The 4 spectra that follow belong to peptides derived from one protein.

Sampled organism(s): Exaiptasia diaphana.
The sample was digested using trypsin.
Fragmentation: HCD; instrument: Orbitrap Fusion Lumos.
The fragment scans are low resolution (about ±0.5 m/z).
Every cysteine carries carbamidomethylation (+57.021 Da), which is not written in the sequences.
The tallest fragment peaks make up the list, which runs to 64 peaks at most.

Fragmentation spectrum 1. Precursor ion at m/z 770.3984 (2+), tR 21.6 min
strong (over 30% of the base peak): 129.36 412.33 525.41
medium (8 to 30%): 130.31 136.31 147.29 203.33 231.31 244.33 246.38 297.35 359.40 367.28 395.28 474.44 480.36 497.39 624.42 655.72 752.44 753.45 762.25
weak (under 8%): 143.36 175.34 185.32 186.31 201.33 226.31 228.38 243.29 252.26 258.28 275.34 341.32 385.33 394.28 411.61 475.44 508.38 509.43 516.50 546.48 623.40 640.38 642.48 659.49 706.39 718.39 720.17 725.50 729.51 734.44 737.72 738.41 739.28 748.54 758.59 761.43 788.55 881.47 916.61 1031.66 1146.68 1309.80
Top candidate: TEYDDKEIASLKK (0.99)
Fragment assignments: [(129.36, "y1-H2O or y2-H2O++"), (136.31, "imm Y"), (147.29, "y1"), (203.33, "a2"), (231.31, "b2"), (258.28, "y2-NH3"), (275.34, "y2"), (394.28, "b3"), (475.44, "y4"), (516.50, "y9++"), (546.48, "y5"), (624.42, "b5"), (642.48, "y6-NH3"), (655.72, "y11++"), (720.17, "y12++"), (734.44, "b6-H2O"), (752.44, "b6"), (788.55, "y7"), (881.47, "b7"), (1031.66, "y9"), (1309.80, "y11")]

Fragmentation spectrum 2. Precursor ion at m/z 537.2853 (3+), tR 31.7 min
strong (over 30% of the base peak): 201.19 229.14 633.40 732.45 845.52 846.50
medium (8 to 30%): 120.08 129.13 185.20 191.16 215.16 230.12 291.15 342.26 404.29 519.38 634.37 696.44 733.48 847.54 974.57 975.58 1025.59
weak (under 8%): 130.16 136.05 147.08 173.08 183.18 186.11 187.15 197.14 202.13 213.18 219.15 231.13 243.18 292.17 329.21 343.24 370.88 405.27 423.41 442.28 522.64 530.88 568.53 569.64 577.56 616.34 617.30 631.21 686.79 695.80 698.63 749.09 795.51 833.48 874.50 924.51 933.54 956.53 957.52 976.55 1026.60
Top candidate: ITEIQTEVETYRK (0.99)
Fragment assignments: [(129.13, "y1-H2O"), (136.05, "imm Y"), (147.08, "y1"), (187.15, "a2"), (197.14, "b2-H2O"), (215.16, "b2"), (229.14, "b4++"), (577.56, "y9++"), (633.40, "y10++"), (696.44, "y5"), (698.63, "y11++"), (732.45, "b12++"), (749.09, "y12++"), (795.51, "y6"), (924.51, "y7"), (1025.59, "y8"), (1026.60, "y8 isotope")]

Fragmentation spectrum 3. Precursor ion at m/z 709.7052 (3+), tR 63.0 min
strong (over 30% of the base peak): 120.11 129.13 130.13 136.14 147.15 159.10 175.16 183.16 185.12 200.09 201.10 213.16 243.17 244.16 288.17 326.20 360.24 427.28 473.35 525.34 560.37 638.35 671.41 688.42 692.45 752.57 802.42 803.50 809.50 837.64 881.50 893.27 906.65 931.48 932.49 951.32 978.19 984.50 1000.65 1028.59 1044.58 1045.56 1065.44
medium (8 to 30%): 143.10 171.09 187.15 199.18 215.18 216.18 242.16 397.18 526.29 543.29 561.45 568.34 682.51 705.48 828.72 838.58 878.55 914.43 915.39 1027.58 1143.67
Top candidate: ETIAQLQAEVLENQSIANR (0.99)
Fragment assignments: [(175.16, "y1"), (213.16, "b2-H2O"), (326.20, "b3-H2O"), (360.24, "y3"), (397.18, "b4-H2O"), (473.35, "y4"), (525.34, "b5-H2O"), (543.29, "b5"), (560.37, "y5"), (561.45, "y5 isotope"), (638.35, "b6-H2O"), (688.42, "y6"), (802.42, "y7"), (803.50, "y7 isotope"), (914.43, "y8-NH3"), (931.48, "y8"), (932.49, "y8 isotope"), (984.50, "b9"), (1027.58, "y9-NH3"), (1044.58, "y9"), (1045.56, "y9 isotope"), (1143.67, "y10")]

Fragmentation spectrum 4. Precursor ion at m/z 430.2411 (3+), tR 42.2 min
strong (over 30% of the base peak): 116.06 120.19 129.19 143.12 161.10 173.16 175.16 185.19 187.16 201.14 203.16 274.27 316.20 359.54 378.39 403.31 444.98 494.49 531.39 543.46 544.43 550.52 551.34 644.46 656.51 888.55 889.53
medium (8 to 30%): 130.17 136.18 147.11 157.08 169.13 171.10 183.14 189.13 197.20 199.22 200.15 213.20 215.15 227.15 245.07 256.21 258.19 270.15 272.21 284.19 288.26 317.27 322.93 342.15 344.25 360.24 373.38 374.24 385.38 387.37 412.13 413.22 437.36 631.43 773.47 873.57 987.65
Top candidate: STIVDELKEVR (0.99)
Fragment assignments: [(161.10, "a2"), (171.10, "b2-H2O"), (175.16, "y1"), (189.13, "b2"), (256.21, "y2-H2O"), (274.27, "y2"), (284.19, "b3-H2O"), (322.93, "y5++"), (387.37, "y6++"), (403.31, "y3"), (444.98, "y7++"), (494.49, "y8++"), (531.39, "y4"), (644.46, "y5"), (773.47, "y6"), (888.55, "y7"), (889.53, "y7 isotope"), (987.65, "y8")]

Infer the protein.
Uncharacterized protein (A0A913WWD4).